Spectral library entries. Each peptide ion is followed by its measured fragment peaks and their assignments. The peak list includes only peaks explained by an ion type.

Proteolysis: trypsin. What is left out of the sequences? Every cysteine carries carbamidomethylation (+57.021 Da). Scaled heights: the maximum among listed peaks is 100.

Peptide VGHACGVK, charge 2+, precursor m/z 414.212
<pre>
827.420   100 "precursor"
728.349   25 "y7"
681.318   11 "b7"
671.341   13 "y6"
582.253   4 "b6"
534.277   27 "y5"
463.232   9 "y4"
294.155   7 "b3"
129.104   6 "a2"
110.071   6 "imm(H)"
</pre>
Match probability: 0.99

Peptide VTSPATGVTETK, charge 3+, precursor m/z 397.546
<pre>
972.505   18 "y10-H2O"
903.477   7 "y9"
885.477   36 "y9-H2O"
788.420   9 "y8-H2O"
735.387   10 "y7"
634.349   55 "y6"
614.321   11 "b7"
596.296   13 "b7-H2O"
577.318   34 "y5"
478.251   100 "y4"
460.234   6 "y4-H2O"
456.246   14 "b5"
438.234   7 "b5-H2O"
377.199   11 "y3"
359.194   14 "y3-H2O"
270.143   21 "b3-H2O"
248.159   37 "y2"
231.096   6 "int TE"
230.149   8 "y2-H2O"
201.120   9 "b2"
185.092   10 "int SP"
173.126   5 "a2"
157.098   5 "int GV"
147.115   6 "y1"
129.103   13 "y1-H2O"
</pre>
Match probability: 0.99